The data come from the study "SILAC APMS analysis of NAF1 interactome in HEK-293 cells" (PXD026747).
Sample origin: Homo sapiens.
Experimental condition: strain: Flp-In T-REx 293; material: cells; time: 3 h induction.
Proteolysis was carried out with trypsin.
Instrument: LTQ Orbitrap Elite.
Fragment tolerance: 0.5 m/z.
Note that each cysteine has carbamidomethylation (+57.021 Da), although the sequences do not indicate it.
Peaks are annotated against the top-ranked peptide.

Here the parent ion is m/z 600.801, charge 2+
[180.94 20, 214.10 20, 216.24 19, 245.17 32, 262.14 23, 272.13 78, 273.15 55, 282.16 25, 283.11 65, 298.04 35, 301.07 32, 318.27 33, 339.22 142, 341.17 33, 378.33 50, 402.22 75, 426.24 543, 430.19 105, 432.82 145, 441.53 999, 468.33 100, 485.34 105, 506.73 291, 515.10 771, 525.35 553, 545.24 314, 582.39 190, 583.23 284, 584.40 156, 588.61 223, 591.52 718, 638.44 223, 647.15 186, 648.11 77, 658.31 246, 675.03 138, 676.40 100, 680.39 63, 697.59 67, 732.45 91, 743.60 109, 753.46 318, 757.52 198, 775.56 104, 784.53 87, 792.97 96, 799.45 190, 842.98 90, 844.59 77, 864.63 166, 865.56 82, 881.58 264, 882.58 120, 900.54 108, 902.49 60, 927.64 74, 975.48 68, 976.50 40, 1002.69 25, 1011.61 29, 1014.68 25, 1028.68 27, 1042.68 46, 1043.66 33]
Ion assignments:
  282.16 y2
  339.22 y3
  426.24 y4
  525.35 y5
  638.44 y6
  753.46 y7
  900.54 y8
  1014.68 y9
  301.07 b3
  676.40 b6
  283.11 b3-H2O
  430.19 b4-H2O
  545.24 b5-H2O
  658.31 b6-H2O
  902.49 b9-NH3
  591.52 prec-H2O++
ID: EGNFDIVSGTR[Label:13C(6)] (confidence 99%)
Theoretical neutral mass: 1199.5878 Da | From protein: Dolichol-phosphate mannosyltransferase subunit 1 (DPM1, O60762) | Position in protein: 137-147 | Organism: Homo sapiens | Order not fixed by the main ion series: E1-G2, T10-R11